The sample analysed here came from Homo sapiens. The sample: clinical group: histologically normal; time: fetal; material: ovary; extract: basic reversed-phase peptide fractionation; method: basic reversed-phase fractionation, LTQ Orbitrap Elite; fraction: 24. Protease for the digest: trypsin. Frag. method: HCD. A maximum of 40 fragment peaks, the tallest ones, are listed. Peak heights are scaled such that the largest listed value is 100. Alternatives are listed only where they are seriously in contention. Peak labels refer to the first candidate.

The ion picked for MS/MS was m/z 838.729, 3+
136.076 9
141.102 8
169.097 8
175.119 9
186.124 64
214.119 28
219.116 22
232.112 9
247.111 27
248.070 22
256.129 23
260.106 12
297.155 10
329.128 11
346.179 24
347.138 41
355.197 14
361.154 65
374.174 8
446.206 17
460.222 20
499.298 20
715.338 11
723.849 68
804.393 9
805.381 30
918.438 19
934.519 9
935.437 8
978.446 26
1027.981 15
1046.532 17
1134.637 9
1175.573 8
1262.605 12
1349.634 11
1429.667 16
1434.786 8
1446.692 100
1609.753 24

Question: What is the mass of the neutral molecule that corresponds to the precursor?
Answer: It is 2513.165 Da, since (m/z − 1.00728) × 3 gives that value.

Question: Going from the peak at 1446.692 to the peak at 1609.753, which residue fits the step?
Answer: The observed gap, 163.061, agrees with the residue mass of tyrosine (Y), 163.063.

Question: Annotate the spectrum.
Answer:
m/z 1446.692: y13
m/z 723.849: y13^2
m/z 361.154: b3
m/z 186.124: a2
m/z 347.138: int VSC(cam)
m/z 805.381: y14^2
m/z 214.119: b2
m/z 247.111: int VM(ox)
m/z 978.446: y17^2
m/z 346.179: int VM(ox)V
m/z 1609.753: y14
m/z 219.116: int VM(ox)-CO
m/z 248.070: int SC(cam)
m/z 460.222: b4
m/z 918.438: y8
m/z 446.206: int VVSC(cam)
m/z 1046.532: y9
m/z 1429.667: y13-NH3
m/z 1027.981: y18^2
m/z 260.106: int C(cam)V
m/z 1262.605: y11
m/z 329.128: int VSC(cam)-H2O
m/z 1349.634: y12
m/z 715.338: y13-NH3^2
m/z 297.155: b3-CH4SO
m/z 175.119: y1
m/z 804.393: y7
m/z 232.112: int C(cam)V-CO
m/z 136.076: imm(Y)
m/z 1175.573: y10

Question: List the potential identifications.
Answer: {"NVM(ox)VVSC(cam)VYPSSEKNNSNSLNR": "99%"}

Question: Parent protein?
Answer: Serine/threonine-protein phosphatase 4 regulatory subunit 2 (PPP4R2, Q9NY27), residues 128 to 149.

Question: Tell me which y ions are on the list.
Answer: y1, y7, y8, y9, y10, y11, y12, y13, y14, y17 and y18.